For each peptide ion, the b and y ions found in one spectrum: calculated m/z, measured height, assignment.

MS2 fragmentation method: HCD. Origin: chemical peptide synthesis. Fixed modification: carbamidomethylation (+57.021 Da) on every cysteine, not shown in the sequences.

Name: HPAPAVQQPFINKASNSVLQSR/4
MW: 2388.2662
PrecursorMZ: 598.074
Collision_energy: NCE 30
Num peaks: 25
175.119 20 y1
235.119 110 b2
262.151 50 y2
287.161 80 b6^2
306.156 50 b3
351.190 70 b7^2
390.210 70 y3
474.246 450 b5
503.294 210 y4
520.955 150 y14^3
545.304 60 y10^2
573.314 410 b6
593.822 10 b11^2
602.326 120 y11^2
658.868 150 y12^2
689.394 60 y6
701.373 200 b7
732.402 140 y13^2
780.928 999 y14^2
803.437 30 y7
829.432 110 b8
890.469 150 y8
961.506 220 y9
1089.601 50 y10
1203.644 70 y11

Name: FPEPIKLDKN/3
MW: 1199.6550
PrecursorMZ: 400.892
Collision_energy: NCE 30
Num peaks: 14
133.061 210 y1
245.128 170 b2
261.156 140 y2
309.184 60 y5^2
374.171 80 b3
376.183 230 y3
414.253 979 y7^2
478.774 40 y8^2
489.267 320 y4
527.301 390 y9^2
617.362 380 y5
730.446 80 y6
827.499 999 y7
956.541 80 y8

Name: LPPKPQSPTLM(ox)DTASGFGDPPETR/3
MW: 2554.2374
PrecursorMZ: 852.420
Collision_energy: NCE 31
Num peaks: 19
175.119 20 y1
211.144 50 b2
276.167 70 y2
300.161 50 y5^2
436.292 10 b4
473.771 10 b9^2
502.262 40 y4
599.315 999 y5
714.342 10 y6
748.435 20 b7
771.363 40 y7
918.432 20 y8
946.536 30 b9
975.453 60 y9
1059.620 30 b10
1062.485 90 y10
1133.522 40 y11
1234.570 20 y12
1349.597 20 y13

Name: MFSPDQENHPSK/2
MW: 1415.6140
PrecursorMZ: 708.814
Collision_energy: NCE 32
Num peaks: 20
147.113 110 y1
234.145 150 y2
279.116 669 b2
331.198 729 y3
366.148 380 b3
420.204 40 y7^2
468.257 120 y4
477.717 110 y8^2
526.244 999 y9^2
569.760 699 y10^2
578.228 20 b5
582.299 180 y5
643.294 60 y11^2
711.342 160 y6
839.401 240 y7
954.428 270 y8
1051.480 919 y9
1086.431 60 b9
1138.512 569 y10
1285.581 90 y11

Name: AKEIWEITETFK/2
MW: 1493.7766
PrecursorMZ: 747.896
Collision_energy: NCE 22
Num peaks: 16
147.113 285 y1
200.139 571 b2
329.182 428 b3
395.229 285 y3
442.266 428 b4
625.319 285 y5
628.345 285 b5
712.377 285 y11^2
738.403 714 y6
757.388 143 b6
867.446 428 y7
870.472 143 b7
1053.525 999 y8
1166.609 285 y9
1295.652 571 y10
1348.678 143 b11

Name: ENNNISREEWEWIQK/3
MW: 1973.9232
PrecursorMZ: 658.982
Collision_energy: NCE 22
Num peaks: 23
147.113 120 y1
244.093 60 b2
275.171 80 y2
358.136 20 b3
388.255 60 y3
445.232 70 y6^2
472.179 20 b4
479.223 20 b8^2
543.744 30 b9^2
574.335 200 y4
585.263 30 b5
652.325 240 y9^2
695.841 999 y10^2
703.377 220 y5
752.383 330 y11^2
794.345 30 b12^2
809.405 180 y12^2
866.426 260 y13^2
889.457 250 y6
923.448 50 y14^2
1018.499 70 y7
1086.481 20 b9
1147.542 30 y8

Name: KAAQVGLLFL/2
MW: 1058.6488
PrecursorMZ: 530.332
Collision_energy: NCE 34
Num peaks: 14
132.102 460 y1
200.139 10 b2
271.176 30 b3
278.166 50 b6^2
279.170 999 y2
334.708 70 b7^2
391.250 30 b8^2
392.254 30 y3
399.235 40 b4
498.303 80 b5
555.325 120 b6
668.409 559 b7
781.493 929 b8
928.561 190 b9

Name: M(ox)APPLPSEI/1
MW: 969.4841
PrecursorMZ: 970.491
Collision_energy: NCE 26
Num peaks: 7
316.133 20 b3
413.185 20 b4
445.229 110 y4
526.269 260 b5
655.366 30 y6
752.419 999 y7
839.397 30 b8

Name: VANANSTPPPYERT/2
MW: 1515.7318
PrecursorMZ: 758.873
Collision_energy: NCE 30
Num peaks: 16
171.113 80 b2
276.167 30 y2
285.156 20 b3
356.193 20 b4
405.209 20 y3
430.219 100 y7^2
470.236 20 b5
568.273 10 y4
658.315 20 b7
665.325 70 y5
762.378 140 y6
859.431 999 y7
960.479 140 y8
1047.510 120 y9
1161.553 60 y10
1346.634 30 y12

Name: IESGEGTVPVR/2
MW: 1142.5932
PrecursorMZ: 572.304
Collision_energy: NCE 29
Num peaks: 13
175.119 40 y1
243.134 410 b2
330.166 40 b3
371.240 250 y3
387.187 20 b4
470.309 70 y4
516.230 10 b5
571.356 60 y5
628.378 310 y6
757.420 80 y7
814.442 170 y8
901.474 999 y9
1030.516 150 y10

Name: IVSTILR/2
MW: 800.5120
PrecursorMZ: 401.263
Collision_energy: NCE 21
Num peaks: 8
175.119 10 y1
213.160 260 b2
288.203 10 y2
300.192 10 b3
401.287 30 y3
502.335 40 y4
589.367 999 y5
688.435 120 y6

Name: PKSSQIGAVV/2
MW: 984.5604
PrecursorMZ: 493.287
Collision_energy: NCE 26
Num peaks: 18
118.086 200 y1
217.155 330 y2
226.155 60 b2
288.192 20 y3
313.187 10 b3
345.213 30 y4
349.695 20 b7^2
385.214 200 b8^2
400.219 10 b4
434.748 220 b9^2
458.297 30 y5
528.278 70 b5
641.362 200 b6
698.383 80 b7
760.420 10 y8
769.420 999 b8
868.489 440 b9
888.515 20 y9

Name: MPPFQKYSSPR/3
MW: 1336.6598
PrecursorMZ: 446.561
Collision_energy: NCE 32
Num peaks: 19
175.119 130 y1
229.101 50 b2
272.172 90 y2
326.153 20 b3
359.204 100 y3
369.201 40 y6^2
433.230 50 y7^2
446.236 579 y4
446.723 40 b7^2
473.222 10 b4
506.764 220 y8^2
555.291 929 y9^2
601.280 20 b5
603.817 999 y10^2
609.299 629 y5
737.394 390 y6
865.453 350 y7
1012.521 140 y8
1109.574 90 y9